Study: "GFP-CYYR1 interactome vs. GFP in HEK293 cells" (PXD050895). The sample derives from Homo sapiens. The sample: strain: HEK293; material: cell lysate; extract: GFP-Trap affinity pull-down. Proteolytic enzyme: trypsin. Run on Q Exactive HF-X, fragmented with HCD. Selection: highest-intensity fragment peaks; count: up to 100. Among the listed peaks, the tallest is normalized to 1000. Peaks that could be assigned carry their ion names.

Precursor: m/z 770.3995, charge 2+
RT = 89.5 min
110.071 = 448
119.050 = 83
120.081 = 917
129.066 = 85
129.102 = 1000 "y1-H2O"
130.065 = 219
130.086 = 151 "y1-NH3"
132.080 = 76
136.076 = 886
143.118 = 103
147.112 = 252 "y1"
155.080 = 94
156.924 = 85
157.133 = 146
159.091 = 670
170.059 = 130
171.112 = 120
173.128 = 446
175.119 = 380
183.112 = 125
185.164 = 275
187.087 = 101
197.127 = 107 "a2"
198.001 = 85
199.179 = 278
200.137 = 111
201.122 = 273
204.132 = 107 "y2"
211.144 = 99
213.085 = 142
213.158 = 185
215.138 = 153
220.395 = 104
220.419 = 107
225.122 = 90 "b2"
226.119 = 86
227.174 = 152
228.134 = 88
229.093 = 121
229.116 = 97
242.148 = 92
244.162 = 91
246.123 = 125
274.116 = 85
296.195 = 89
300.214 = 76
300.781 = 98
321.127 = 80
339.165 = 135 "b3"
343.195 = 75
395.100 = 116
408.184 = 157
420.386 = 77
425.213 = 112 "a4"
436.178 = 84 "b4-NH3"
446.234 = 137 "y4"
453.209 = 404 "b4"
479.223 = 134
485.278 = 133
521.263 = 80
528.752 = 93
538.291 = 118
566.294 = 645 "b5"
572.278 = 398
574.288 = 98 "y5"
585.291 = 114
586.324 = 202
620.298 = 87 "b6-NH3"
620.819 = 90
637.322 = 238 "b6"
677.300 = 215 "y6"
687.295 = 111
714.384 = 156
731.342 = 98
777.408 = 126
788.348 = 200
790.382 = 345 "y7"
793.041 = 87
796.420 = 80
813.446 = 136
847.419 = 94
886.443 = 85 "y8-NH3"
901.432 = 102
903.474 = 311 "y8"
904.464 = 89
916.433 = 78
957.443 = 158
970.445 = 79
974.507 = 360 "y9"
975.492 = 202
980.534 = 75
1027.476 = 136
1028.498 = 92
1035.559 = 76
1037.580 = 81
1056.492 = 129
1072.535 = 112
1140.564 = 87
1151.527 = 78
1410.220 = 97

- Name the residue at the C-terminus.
  K (lysine).

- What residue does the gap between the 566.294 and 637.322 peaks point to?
  They sit 71.028 apart, and that matches alanine (A) (residue mass 71.037).

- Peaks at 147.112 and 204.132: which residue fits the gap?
  Difference 57.020, in line with glycine (G) (residue mass 57.021).

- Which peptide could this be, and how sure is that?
  1) [Gln->pyro-Glu]-QLNNLALLCQNQGK, probability 99%

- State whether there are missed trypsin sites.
  No, none.